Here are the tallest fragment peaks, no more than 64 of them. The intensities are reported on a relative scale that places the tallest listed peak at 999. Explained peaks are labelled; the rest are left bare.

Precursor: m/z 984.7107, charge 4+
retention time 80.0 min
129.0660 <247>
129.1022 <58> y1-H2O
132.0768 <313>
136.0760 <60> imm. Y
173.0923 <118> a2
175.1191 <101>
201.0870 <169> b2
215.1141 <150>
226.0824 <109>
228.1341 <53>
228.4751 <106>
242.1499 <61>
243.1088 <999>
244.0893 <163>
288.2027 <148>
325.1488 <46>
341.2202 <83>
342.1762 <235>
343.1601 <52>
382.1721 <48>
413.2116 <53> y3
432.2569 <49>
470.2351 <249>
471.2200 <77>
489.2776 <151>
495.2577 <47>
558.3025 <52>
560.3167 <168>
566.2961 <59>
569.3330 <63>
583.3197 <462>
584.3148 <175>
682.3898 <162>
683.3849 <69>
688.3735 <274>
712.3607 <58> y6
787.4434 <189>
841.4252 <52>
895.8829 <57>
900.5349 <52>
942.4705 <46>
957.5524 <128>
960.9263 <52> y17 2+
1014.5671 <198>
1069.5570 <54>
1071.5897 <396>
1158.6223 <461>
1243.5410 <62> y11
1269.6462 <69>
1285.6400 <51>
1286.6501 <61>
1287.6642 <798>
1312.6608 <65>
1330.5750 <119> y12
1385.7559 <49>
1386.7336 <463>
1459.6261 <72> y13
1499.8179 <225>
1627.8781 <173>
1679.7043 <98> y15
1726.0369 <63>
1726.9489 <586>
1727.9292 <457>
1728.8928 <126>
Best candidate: AELDNELMEGKVQSGMGLILQGYESGSEEEGEIHEK (weak)
Measured neutral mass: 3934.814 Da

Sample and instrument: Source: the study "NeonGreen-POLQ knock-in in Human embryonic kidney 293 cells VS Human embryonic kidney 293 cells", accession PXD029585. Derived from Homo sapiens. Pull-down of endogenously NeonGreen-tagged DNA polymerase theta (Polθ) from nuclear extracts of HEK-293T knock-in cells to identify its binding partners, compared with the same beads incubated in extracts of untagged parental HEK cells. The study addresses how Polθ repairs DNA double-strand breaks in mitosis and interacts with homologous recombination proteins; three independent experiments were analysed. Sample conditions: strain: HEK-293T; material: nuclear extract; extract: mNeonGreen-Trap immunoprecipitation. Proteins were cut into peptides with trypsin. The instrument in this experiment was Orbitrap Exploris 480; ions were fragmented by HCD.